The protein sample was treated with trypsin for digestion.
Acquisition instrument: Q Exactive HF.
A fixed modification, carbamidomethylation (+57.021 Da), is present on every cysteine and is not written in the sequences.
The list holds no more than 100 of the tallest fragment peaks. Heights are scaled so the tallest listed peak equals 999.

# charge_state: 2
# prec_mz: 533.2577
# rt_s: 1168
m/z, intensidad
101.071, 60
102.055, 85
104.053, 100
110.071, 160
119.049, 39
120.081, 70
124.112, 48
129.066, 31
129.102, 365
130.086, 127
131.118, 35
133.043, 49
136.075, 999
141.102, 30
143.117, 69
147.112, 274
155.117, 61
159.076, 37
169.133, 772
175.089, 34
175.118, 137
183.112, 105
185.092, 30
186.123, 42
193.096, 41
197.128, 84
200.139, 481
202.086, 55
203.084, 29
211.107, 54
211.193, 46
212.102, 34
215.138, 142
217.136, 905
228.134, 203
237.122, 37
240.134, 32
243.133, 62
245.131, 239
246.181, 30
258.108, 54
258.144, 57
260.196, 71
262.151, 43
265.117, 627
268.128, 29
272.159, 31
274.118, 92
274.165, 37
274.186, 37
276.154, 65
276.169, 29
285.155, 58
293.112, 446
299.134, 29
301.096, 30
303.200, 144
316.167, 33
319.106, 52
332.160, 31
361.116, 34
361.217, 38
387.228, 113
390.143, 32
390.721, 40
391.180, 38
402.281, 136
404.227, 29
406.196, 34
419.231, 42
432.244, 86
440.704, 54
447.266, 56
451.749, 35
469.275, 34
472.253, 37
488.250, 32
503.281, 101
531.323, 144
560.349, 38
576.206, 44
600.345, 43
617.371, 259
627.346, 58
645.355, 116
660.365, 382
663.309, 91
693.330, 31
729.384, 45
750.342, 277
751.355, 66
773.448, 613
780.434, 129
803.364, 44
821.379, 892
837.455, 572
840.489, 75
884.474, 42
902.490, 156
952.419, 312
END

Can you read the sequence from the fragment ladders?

A neutral mass of 1064.501 Da follows from the precursor at m/z 533.2577 with charge 2+.

y ions: C-terminus first, starting mass water plus a proton (19.018):
y1 147.112: +128.094 = K
y2 246.181: +99.069 = V
y3 303.200: +57.019 = G
y4 432.244: +129.044 = E
y5 503.281: +71.037 = A
y6 663.309: +160.028 = C(+57.02)
y7 750.342: +87.033 = S
y8 821.379: +71.037 = A
y9 952.419: +131.040 = M
Gap from the last y ion to MH+: 113.09 = L/I

In the b series, reading runs from the N-terminus and begins at a proton (1.007):
b2 245.131: +244.124 = a gap, perhaps F + P, or L/I + M
b3 316.167: +71.036 = A

Result: IMASCAEGVK, 1064.499 Da (calculated). Note that the steps do not separate L from I.

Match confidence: very high, 99%
Ion assignments:
mz,ion
217.14,a2
821.38,y8
129.10,y1-H2O
952.42,y9
750.34,y7
147.11,y1
245.13,b2
303.20,y3
130.09,y1-NH3
503.28,y5
104.05,Imm-M
663.31,y6
432.24,y4
102.06,Imm-E
258.11,internal AEG
319.11,internal ASC
133.04,Imm-C(cam)
803.36,y8-H2O
361.12,internal CAE
316.17,b3
390.14,internal ASCA
332.16,y6^2
246.18,y2
301.10,internal ASC-H2O